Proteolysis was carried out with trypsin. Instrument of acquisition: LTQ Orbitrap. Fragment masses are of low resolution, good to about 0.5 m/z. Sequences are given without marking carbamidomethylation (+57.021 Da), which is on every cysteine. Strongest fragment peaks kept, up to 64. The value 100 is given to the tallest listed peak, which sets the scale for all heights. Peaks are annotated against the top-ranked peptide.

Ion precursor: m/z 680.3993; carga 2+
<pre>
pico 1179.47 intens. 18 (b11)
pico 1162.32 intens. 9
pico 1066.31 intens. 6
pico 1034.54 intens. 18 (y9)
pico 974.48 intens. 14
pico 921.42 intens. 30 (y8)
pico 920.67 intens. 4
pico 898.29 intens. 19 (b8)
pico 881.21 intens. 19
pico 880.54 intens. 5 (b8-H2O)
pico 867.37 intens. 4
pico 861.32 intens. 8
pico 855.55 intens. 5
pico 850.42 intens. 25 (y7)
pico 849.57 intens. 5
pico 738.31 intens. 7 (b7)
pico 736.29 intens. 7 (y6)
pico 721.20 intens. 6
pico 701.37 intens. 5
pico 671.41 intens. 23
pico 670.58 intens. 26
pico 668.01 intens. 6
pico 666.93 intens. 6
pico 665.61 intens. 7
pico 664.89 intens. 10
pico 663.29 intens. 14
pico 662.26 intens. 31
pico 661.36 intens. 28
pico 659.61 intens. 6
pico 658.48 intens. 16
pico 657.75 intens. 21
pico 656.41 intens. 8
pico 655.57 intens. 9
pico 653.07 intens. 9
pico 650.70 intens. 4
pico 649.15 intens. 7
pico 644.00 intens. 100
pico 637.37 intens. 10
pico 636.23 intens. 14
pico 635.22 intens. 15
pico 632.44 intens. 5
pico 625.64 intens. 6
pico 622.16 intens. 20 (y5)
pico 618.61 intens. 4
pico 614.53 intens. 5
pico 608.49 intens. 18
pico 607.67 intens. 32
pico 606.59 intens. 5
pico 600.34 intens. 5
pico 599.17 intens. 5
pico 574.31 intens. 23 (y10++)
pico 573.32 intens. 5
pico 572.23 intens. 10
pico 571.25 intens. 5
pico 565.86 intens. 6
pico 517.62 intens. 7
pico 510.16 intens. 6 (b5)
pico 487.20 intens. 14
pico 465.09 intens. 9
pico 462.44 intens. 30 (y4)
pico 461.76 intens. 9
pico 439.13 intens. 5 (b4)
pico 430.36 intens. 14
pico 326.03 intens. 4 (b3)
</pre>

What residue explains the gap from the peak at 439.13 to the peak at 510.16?
Gap 71.03: alanine (A), residue mass 71.04.

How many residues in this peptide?
A total of 12 residues.

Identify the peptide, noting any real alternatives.
LVILANNCPALR(+6) 99%

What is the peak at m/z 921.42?
What appears at m/z 921.42 is y8, namely the last 8 residues (ANNCPALR), charge 1+.

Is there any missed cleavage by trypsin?
Missed sites: 0.